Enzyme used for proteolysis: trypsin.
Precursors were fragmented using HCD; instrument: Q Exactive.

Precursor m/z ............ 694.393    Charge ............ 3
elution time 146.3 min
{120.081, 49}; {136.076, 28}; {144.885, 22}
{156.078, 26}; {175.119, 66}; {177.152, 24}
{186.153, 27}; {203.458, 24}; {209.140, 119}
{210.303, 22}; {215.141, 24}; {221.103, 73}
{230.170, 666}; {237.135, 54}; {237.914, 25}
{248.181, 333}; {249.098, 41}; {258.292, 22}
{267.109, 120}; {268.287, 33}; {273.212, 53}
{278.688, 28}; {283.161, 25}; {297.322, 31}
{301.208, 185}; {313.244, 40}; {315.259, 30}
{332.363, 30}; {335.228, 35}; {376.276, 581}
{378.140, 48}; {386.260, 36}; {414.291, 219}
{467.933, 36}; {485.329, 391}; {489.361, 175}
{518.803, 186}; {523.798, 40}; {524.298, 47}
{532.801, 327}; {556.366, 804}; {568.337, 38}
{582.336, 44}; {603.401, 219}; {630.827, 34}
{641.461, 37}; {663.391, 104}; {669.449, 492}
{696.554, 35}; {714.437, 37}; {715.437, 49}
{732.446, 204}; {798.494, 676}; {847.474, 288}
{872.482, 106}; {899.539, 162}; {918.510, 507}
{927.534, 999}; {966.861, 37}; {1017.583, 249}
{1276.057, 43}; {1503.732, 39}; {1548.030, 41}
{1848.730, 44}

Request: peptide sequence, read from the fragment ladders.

Neutral mass 2080.157 Da (precursor m/z 694.393, 3+).

The y series goes from the C-terminus, and its starting value is water plus a proton (19.018):
y1 376.276: +357.258 = K(+229.16)
y2 489.361: +113.085 = L/I
y3 603.401: +114.040 = N
y4 732.446: +129.045 = E
y5 847.474: +115.028 = D
y6 918.510: +71.036 = A
y7 1017.583: +99.073 = V
MH+ minus the last y ion: 1063.58 = a gap of unknown composition

From a start of one proton (1.007), the b ions read from the N-terminal end:
b1 301.208: +300.201 = A with the terminal +229.16
b2 414.291: +113.083 = L/I
b3 485.329: +71.038 = A
b4 556.366: +71.037 = A
b5 669.449: +113.083 = L/I
b6 798.494: +129.045 = E
b7 927.534: +129.040 = E

Given the precursor mass, the b ion at 927.534 and the y ion at 1017.583 break bonds that are 137.05 apart: H

Peptide matched to the spectrum: [TMT6plex]-ALAALEEHVADENLK[TMT6plex], computed mass 2080.157 Da. Caveat: nothing in these steps tells L from I.

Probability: 99%
Labelled peaks:
927.534  b7
556.366  b4
798.494  b6
230.170  whole tag
376.276  y1
918.510  y6
669.449  b5
485.329  b3
532.801  b8++
847.474  y5
1017.583  y7
603.401  y3
414.291  b2
732.446  y4
301.208  b1
489.361  y2
899.539  a7
267.109  internal EH
209.140  internal HV-CO
237.135  internal HV
273.212  a1
524.298  b8-H2O++ M+1
582.336  b9++
249.098  internal EH-H2O
523.798  b8-H2O++
714.437  y4-H2O